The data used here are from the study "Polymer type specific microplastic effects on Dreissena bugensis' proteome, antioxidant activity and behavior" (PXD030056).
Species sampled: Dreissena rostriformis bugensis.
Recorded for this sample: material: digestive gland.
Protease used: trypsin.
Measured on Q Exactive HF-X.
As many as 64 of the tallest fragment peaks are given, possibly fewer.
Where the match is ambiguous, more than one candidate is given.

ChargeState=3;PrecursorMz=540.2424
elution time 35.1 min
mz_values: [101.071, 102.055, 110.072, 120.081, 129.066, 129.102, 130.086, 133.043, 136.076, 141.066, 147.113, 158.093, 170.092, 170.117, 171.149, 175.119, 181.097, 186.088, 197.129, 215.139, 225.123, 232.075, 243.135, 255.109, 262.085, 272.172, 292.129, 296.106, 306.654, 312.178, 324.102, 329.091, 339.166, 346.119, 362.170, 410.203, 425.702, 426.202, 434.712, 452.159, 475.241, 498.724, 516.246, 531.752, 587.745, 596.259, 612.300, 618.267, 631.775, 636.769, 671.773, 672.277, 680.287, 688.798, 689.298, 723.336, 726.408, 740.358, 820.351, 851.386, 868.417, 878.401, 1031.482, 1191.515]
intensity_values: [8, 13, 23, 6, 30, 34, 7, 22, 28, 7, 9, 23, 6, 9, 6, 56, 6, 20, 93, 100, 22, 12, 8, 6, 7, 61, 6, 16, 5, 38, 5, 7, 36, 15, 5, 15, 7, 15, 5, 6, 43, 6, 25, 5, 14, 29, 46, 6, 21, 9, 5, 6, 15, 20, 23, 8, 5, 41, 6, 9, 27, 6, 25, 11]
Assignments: 175.12 -> y1, 312.18 -> y2, 475.24 -> y3, 612.30 -> y4, 306.65 -> y4(2+), 740.36 -> y5, 868.42 -> y6, 434.71 -> y6(2+), 1031.48 -> y7, 516.25 -> y7(2+), 1191.52 -> y8, 596.26 -> y8(2+), 631.78 -> y9(2+), 688.80 -> y10(2+), 243.14 -> b2, 158.09 -> y1-NH3, 723.34 -> y5-NH3, 362.17 -> y5-NH3(2+), 851.39 -> y6-NH3, 426.20 -> y6-NH3(2+), 587.75 -> y8-NH3(2+), 680.29 -> y10-NH3(2+), 225.12 -> b2-H2O, 339.17 -> b3-H2O, 410.20 -> b4-H2O, 102.06 -> a1, 215.14 -> a2, 186.09 -> NA internal, 232.08 -> AC[+57.0215] internal, 292.13 -> YQ internal, 296.11 -> C[+57.0215]Y-CO internal, 324.10 -> C[+57.0215]Y internal, 346.12 -> NAC[+57.0215] internal, 452.16 -> C[+57.0215]YQ internal, 101.07 -> immonium Q, 110.07 -> immonium H, 133.04 -> immonium C(cam), 136.08 -> immonium Y, 689.30 -> y10(2+) iso1
Putative peptide: EINAC[+57.0215]YQQHYHR - 99%
Elemental formula: C69H99N23O21S | Monoisotopic mass: 1617.7107 Da | Mass error: -3.3 ppm | Intensity explained: 71% | Bond coverage: 10 of 11 | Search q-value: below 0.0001